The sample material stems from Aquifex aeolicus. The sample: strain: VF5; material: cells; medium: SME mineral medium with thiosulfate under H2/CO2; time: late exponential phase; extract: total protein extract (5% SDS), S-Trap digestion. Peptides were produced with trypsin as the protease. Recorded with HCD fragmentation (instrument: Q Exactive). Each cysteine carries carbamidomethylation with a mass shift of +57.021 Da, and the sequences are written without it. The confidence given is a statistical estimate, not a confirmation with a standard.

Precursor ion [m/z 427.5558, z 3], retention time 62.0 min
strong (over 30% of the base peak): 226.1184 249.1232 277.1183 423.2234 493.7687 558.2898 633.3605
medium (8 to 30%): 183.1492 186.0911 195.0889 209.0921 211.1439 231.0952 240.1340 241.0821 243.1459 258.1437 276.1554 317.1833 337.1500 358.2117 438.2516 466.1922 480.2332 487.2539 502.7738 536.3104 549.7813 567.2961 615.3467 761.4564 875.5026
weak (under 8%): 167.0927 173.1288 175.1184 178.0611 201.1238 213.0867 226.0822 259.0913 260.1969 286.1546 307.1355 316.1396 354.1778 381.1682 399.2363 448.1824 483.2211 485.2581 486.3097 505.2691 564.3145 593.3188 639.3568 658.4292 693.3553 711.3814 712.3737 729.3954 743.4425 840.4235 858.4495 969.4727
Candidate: FEENKPLFEK - near certain
Elemental formula: C60H89N13O18
Theoretical neutral mass: 1279.6449 Da
Backbone bonds with an ion: 8 of 9
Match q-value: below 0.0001
From protein: 3-hydroxyisobutyrate dehydrogenase (hibD, O66454)
Species: Aquifex aeolicus
Stretches of unproven order: E9-K10
Fragment annotation: {"183.1492": "internal PL-CO", "211.1439": "internal PL", "241.0821": "internal EE-H2O", "243.1459": "internal NK", "249.1232": "a_2", "258.1437": "y_2-H2O", "259.0913": "internal EE", "276.1554": "y_2", "277.1183": "b_2", "316.1396": "b_5-NH3++", "317.1833": "y_5++", "358.2117": "internal PLF", "423.2234": "y_3", "438.2516": "y_7++", "486.3097": "internal KPLF", "487.2539": "internal PLFE", "493.7687": "y_8-H2O++", "502.7738": "y_8++", "536.3104": "y_4", "558.2898": "y_9-H2O++", "567.2961": "y_9++", "615.3467": "y_5-H2O", "633.3605": "y_5", "743.4425": "y_6-H2O", "761.4564": "y_6", "840.4235": "b_7-H2O", "875.5026": "y_7"}